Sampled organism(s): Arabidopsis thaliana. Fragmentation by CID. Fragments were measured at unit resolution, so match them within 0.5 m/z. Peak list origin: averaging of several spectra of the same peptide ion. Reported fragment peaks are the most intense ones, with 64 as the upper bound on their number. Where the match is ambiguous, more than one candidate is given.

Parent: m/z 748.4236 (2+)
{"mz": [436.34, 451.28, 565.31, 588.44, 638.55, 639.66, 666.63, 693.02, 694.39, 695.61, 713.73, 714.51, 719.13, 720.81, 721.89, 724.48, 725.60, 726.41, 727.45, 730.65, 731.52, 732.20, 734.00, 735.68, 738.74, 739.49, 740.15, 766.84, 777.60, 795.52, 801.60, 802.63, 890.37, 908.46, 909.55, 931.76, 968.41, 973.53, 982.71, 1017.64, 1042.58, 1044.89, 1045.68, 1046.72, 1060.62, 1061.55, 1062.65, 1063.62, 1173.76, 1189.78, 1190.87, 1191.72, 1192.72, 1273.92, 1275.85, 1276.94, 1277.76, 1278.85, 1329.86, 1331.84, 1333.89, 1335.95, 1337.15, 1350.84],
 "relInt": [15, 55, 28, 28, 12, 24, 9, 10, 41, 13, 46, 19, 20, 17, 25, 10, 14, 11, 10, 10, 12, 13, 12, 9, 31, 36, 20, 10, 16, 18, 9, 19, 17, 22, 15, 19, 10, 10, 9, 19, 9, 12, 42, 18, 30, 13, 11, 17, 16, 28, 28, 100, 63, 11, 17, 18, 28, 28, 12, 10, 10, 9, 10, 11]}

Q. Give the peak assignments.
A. 451.28 = y1 +K[+304.2054]; 588.44 = y2 +H; 802.63 = y4 +TL; 931.76 = y5 +E; 1060.62 = y6 +E; 436.34 = b1 +[+304.2054]-M; 565.31 = b2 +E; 694.39 = b3 +E; 795.52 = b4 +T; 908.46 = b5 +L; 1045.68 = b6 +H; 1042.58 = y6-H2O; 739.49 = precursor-H2O++; 909.55 = b5 isotope; 1046.72 = b6 isotope; 1061.55 = y6 isotope

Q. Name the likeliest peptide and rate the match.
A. [+304.2054]-MEETLHK[+304.2054] (confidence 0.99)

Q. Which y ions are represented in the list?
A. y1, y2, y4, y5 and y6.

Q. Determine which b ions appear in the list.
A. b1, b2, b3, b4, b5 and b6.